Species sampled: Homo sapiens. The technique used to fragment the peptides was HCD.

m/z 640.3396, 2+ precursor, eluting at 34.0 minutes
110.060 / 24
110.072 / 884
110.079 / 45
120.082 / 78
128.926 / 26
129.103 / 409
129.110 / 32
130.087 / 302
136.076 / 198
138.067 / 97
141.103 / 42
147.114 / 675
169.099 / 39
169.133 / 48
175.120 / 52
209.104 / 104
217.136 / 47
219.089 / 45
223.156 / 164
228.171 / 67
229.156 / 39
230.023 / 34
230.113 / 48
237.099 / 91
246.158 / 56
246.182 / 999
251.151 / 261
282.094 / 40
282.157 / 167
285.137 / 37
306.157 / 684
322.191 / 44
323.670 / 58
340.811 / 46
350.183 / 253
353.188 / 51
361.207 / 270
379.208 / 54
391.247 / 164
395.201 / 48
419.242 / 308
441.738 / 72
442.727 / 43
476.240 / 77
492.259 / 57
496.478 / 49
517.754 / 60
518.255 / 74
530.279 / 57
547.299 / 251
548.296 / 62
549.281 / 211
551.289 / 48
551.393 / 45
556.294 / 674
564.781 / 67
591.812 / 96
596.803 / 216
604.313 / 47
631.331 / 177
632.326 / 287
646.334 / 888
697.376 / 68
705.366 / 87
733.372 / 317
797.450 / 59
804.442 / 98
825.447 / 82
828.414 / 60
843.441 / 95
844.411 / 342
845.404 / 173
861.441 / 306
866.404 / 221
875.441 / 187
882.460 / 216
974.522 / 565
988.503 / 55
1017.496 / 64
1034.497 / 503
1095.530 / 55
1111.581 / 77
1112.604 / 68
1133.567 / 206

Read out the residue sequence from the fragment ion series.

The precursor at m/z 640.3396 with charge 2+ has a neutral mass of 1278.665 Da.

y ions: C-terminus first, starting mass water plus a proton (19.018):
y1 147.114: +128.096 = K
y2 246.182: +99.068 = V
y3 361.207: +115.025 = D
y4 476.240: +115.033 = D
y? 632.326: +156.086 = a gap consistent with R, or G + V
y? 733.372: +101.046 = T
y? 861.441: +128.069 = Q
y? 974.522: +113.081 = L/I
y? 1111.581: +137.059 = H
What remains between the final y ion and the whole peptide (MH+)? 168.09 = a gap consistent with A + P

b series, read from the N-terminus, beginning at a proton (1.007):
b2 169.099: +168.092 = a gap consistent with A + P
b3 306.157: +137.058 = H
b4 419.242: +113.085 = L/I
b5 547.299: +128.057 = Q
b7 705.366: +158.067 = a gap consistent with A + S, or G + T
b8 804.442: +99.076 = V
b10 1034.497: +230.055 = a mass that would fit D + D
b11 1133.567: +99.070 = V
From: last b ion; to: whole peptide (MH+ - H2O); difference: 128.09 = K

Joining the ladders at b 705.366 and y 632.326: 57.01 = G

That gives <168.092>HLQTGVDDVK; these steps do not settle the rest. L = Leu or Ile.

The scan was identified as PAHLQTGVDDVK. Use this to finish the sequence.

The gap of 168.092 is PA, calculated 168.090.
Total: 1278.657 Da calculated, 1278.665 Da from the precursor.

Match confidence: 99%
Assignments: immonium H (110.07), y1-H2O (129.10), y1-NH3 (130.09), a2 (141.10), y1 (147.11), b2 (169.10), internal-AH (209.10), internal-HL-CO (223.16), y2-H2O (228.17), y2-NH3 (229.16), internal-QT (230.11), y2 (246.18), internal-HL (251.15), b3 (306.16), internal-AHL (322.19), b7++ (353.19), y3 (361.21), internal-HLQ (379.21), a4 (391.25), b4 (419.24), y4 (476.24), b10++ (517.75), b10++ 13C (518.26), b5-NH3 (530.28), b5 (547.30), y10++ (556.29), y11++ (591.81), precursor-H2O++ (631.33), y6 (632.33), b7 (705.37), y7 (733.37), b8 (804.44), y8-NH3 (844.41), y8 (861.44), y9 (974.52), b10 (1034.50), y10 (1111.58), b11 (1133.57)